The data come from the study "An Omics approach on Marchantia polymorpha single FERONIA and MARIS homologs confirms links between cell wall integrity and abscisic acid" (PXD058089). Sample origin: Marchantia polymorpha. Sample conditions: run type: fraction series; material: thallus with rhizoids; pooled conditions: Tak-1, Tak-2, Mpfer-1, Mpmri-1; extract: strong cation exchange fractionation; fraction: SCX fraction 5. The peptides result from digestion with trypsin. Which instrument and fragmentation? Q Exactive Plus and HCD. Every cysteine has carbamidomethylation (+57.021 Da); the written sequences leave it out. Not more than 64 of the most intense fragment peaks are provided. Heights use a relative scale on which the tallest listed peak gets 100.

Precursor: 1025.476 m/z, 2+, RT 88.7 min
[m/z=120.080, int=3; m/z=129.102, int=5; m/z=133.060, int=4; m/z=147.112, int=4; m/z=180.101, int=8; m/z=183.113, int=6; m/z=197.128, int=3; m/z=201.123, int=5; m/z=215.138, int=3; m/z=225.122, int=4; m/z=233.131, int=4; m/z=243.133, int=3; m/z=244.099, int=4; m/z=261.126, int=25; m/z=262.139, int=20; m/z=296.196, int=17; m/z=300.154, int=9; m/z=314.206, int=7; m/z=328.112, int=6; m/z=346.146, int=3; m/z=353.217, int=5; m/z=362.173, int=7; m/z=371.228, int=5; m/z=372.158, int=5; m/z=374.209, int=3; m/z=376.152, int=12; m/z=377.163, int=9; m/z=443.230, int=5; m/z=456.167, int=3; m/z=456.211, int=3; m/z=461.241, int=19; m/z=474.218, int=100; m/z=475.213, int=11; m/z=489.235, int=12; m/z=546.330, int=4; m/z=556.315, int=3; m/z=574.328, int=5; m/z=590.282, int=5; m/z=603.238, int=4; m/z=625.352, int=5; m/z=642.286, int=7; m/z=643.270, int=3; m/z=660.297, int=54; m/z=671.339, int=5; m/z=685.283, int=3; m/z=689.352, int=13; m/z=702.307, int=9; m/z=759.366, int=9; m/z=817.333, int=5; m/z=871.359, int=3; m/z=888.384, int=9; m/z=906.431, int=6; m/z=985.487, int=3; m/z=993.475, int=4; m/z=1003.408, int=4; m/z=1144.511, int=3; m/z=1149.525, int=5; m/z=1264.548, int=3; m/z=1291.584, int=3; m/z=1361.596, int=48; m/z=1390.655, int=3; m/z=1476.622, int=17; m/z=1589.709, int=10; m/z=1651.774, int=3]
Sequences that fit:
- VTLM(ox)LDPDNEFVWPDDK	99%
Modified residues: oxidation on M4
Monoisotopic mass: 2048.9401 Da
Explained intensity: 83%
Protein match: NAD(P)H-quinone oxidoreductase subunit M, chloroplastic (AXG93_4776s1130, A0A176VSD7)
Residues: 151-167
Protein's organism: Marchantia polymorpha
Neutral mass: 2048.937 Da
Peaks accounted for: Imm-F at 120.08 | y1-H2O at 129.10 | y1 at 147.11 | b2-H2O at 183.11 | int(TL-H2O) at 197.13 | b2 at 201.12 | int(TL) at 215.14 | int(LM(ox)-CO) at 233.13 | int(LM(ox)) at 261.13 | y2 at 262.14 | b3-H2O at 296.20 | b3 at 314.21 | int(DPD) at 328.11 | int(TLM(ox)) at 362.17 | int(LM(ox)L) at 374.21 | int(M(ox)LD) at 376.15 | y3 at 377.16 | b4-H2O at 443.23 | y4-H2O at 456.21 | b4 at 461.24 | y4 at 474.22 | int(LM(ox)LD) at 489.24 | a5 at 546.33 | b5-H2O at 556.32 | b5 at 574.33 | int(PDNEF) at 603.24 | b6-CH4SO at 625.35 | y5-H2O at 642.29 | y5-NH3 at 643.27 | y5 at 660.30 | b6-H2O at 671.34 | b6 at 689.35 | int(PDNEFV) at 702.31 | y6 at 759.37 | y7 at 906.43 | p-CH4SO^2 at 993.48 | b10 at 1144.51 | y9 at 1149.53 | y10 at 1264.55 | b11 at 1291.58 | y11 at 1361.60 | b12 at 1390.66 | y12 at 1476.62 | y13 at 1589.71